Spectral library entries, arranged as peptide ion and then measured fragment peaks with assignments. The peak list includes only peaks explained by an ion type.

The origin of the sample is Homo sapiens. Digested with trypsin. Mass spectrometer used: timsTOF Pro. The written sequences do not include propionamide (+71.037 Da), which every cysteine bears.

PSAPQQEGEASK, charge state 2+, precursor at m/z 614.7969
238.119/15.4 <b3-H2O>
305.182/5.0 <y3>
434.225/10.7 <y4>
483.221/8.4 <int. PQQE>
487.236/32.1 <y9++>
491.250/11.8 <y5>
522.752/19.2 <y10++>
540.244/5.5 <int. PQQEG>
605.790/10.7 <prec-H2O++>
620.291/31.9 <y6>
730.342/5.7 <y7-H2O>
731.326/6.3 <y7-NH3>
738.340/5.9 <b7>
748.346/26.9 <y7>
876.402/14.0 <y8>
924.406/7.5 <b9>
973.457/100.0 <y9>
995.436/5.5 <b10>
1044.497/21.9 <y10>
1131.522/26.5 <y11>
Match probability: 0.99

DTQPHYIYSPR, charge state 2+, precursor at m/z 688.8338
468.244/25.5 <y7++>
516.767/100.0 <y8++>
571.797/15.1 <y9-H2O++>
572.294/17.3 <y9-NH3++>
622.803/15.0 <y10-NH3++>
635.348/32.4 <y5>
680.330/28.1 <prec-NH3++>
798.418/58.5 <y6>
855.392/20.7 <b7>
1032.530/89.5 <y8>
Match probability: 0.99

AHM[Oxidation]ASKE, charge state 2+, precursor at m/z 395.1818
209.104/19.3 <b2>
292.141/15.8 <b3-CH4SO>
321.656/14.5 <b6++>
346.166/15.3 <y3-NH3>
356.138/27.0 <b3>
359.666/52.1 <y6++>
427.178/35.8 <b4>
486.216/16.2 <a5>
514.207/24.3 <b5>
517.265/60.7 <y5-CH4SO>
581.262/100.0 <y5>
654.323/15.3 <y6-CH4SO>
718.312/20.8 <y6>
Match probability: 0.99